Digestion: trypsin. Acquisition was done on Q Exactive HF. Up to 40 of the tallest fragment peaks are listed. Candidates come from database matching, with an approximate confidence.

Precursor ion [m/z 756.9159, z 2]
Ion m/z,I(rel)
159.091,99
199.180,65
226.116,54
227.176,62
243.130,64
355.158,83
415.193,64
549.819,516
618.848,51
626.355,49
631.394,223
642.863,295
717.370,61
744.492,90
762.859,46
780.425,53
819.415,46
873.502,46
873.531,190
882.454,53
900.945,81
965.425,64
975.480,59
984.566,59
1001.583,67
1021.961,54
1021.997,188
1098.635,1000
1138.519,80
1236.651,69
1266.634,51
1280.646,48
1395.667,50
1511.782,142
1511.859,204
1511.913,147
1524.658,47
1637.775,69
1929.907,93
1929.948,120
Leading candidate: EVWPQELPLFVR
Match confidence: 99%
Modifications: none
Formula: C73H109N17O18
Calculated monoisotopic mass: 1511.8136 Da
Explained intensity: 53%
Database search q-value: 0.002
Precursor neutral mass: 1511.817 Da
Peaks accounted for:
m/z 159.091: Imm-W
m/z 415.193: b3
m/z 549.819: y9 2+
m/z 631.394: y5
m/z 642.863: y10 2+
m/z 744.492: y6
m/z 873.531: y7
m/z 984.566: y8-NH3
m/z 1001.583: y8
m/z 1098.635: y9
Likely also present: GLVQPTRLLLEYLEEKYEEHLYER/4 at m/z 755.90, with y5 717.370, y8 1138.519, y10 1395.667, y14 1929.907